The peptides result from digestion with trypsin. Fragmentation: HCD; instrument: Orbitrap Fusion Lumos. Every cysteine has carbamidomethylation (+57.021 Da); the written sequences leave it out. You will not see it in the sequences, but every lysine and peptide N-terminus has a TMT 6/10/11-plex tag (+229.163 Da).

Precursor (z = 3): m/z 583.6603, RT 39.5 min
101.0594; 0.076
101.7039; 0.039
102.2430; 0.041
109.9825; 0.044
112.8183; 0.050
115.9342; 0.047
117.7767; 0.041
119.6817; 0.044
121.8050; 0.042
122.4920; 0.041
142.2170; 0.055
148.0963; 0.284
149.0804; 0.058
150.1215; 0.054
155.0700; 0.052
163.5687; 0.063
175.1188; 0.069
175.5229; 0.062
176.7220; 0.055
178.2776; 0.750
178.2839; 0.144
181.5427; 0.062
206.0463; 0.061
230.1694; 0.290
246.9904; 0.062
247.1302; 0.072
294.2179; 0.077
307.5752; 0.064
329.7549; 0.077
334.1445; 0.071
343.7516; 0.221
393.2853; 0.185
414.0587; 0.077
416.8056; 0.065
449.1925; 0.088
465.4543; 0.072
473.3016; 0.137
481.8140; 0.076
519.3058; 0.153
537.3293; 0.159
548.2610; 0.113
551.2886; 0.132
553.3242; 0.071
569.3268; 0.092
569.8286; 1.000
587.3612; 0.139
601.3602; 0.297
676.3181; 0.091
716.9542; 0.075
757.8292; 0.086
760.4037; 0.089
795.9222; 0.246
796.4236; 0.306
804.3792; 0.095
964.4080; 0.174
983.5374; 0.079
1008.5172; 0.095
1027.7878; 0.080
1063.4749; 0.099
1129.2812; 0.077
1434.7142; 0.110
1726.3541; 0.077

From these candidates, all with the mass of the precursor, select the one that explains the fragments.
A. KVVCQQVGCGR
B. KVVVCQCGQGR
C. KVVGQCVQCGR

A
Matched b and y ions by option: 13 for A, 6 for B and 6 for C.

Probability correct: 0.99
Fragment matches: {"601.36": "b6^2", "230.17": "whole tag", "343.75": "b2^2", "393.29": "b3^2", "964.41": "y8", "537.33": "b5^2", "473.30": "b4^2", "548.26": "y5", "1063.47": "y9", "804.38": "y7", "676.32": "y6", "449.19": "y4", "294.22": "b1^2", "175.12": "y1"}